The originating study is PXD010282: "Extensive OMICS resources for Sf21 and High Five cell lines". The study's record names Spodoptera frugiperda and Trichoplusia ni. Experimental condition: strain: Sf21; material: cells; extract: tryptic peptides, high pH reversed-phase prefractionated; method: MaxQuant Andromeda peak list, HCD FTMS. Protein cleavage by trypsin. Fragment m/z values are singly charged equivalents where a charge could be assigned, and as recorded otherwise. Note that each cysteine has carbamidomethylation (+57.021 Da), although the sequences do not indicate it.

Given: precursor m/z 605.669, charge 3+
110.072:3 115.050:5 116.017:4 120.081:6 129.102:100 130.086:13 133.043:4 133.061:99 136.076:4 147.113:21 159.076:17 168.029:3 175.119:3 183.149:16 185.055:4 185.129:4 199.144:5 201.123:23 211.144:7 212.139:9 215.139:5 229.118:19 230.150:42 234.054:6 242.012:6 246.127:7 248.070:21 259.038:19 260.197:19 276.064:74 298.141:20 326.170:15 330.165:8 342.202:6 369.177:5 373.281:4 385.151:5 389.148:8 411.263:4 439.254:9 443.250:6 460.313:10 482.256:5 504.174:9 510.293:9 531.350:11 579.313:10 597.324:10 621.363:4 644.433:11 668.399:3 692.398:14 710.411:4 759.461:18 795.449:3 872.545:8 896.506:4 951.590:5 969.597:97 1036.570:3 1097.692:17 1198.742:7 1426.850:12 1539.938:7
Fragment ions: 129.102 y(1)-H2O | 130.086 y(1)-NH3 | 147.113 y(1) | 260.197 y(2) | 373.281 y(3) | 460.313 y(4) | 531.350 y(5) | 644.433 y(6) | 759.461 y(7) | 872.545 y(8)
Candidate sequences: {"ENLEEEAKIDIASLLK": "highly likely"}
Modifications: none; Calculated monoisotopic mass: 1813.9673 Da; Backbone bonds with an ion: 8 of 15; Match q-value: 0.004; From protein: Uncharacterized protein LOC113505188 isoform X1 (LOC113505188, A0A7E5WTT5); Residues: 37-52; Species: Trichoplusia ni; Residues whose order the peaks leave open: E1-K8